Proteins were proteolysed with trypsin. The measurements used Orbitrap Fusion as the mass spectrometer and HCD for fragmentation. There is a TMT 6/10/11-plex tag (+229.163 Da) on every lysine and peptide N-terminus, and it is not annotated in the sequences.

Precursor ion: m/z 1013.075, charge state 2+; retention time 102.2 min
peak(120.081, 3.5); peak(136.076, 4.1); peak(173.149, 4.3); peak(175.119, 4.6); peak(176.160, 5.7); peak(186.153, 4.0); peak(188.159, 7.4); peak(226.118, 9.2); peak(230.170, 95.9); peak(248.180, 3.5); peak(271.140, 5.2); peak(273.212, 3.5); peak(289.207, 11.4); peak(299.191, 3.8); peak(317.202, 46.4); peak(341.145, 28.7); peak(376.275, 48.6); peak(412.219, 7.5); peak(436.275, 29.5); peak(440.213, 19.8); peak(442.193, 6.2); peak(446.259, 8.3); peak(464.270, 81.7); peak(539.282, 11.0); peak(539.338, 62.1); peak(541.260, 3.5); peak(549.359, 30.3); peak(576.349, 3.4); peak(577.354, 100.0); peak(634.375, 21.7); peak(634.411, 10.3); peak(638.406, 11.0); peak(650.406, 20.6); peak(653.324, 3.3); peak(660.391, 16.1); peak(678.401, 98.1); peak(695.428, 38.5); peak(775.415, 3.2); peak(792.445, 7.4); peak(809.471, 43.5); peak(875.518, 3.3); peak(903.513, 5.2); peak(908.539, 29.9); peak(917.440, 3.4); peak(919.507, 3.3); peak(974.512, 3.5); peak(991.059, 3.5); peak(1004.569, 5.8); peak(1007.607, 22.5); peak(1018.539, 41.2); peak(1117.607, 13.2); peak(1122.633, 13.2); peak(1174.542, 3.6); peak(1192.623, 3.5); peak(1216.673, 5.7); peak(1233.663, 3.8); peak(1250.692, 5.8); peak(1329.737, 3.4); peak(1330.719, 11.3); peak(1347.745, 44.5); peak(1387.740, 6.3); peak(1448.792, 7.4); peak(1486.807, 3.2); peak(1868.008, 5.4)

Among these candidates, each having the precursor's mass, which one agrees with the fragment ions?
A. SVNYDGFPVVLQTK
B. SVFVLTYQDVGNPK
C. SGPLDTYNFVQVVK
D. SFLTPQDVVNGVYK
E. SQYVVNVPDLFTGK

D; SFLTPQDVVNGVYK.

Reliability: very strong, 99%
Peaks accounted for:
y(1) 376.28
y(2) 539.34
y(3) 638.41
y(4) 695.43
y(5) 809.47
y(6) 908.54
y(7) 1007.61
y(8) 1122.63
y(9) 1250.69
y(10) 1347.75
y(11) 1448.79
b(1) 317.20
b(2) 464.27
b(3) 577.35
b(4) 678.40
b(6) 903.51
b(7) 1018.54
b(8) 1117.61
b(9) 1216.67
b(10) 1330.72
b(11) 1387.74
b(12) 1486.81
y(5)-NH3 792.45
y(9)-NH3 1233.66
y(10)-H2O 1329.74
b(2)-H2O 446.26
b(4)-H2O 660.39
a(1) 289.21
a(2) 436.28
a(3) 549.36
a(4) 650.41
a(6) 875.52
precursor-NH3^2 1004.57
int(PQ) 226.12
int(VNG) 271.14
int(PQD) 341.15
int(PQDV) 440.21
int(TPQD) 442.19
int(PQDVV) 539.28
int(PQDVVN) 653.32
immonium F 120.08
immonium Y 136.08
cleaved tag 230.17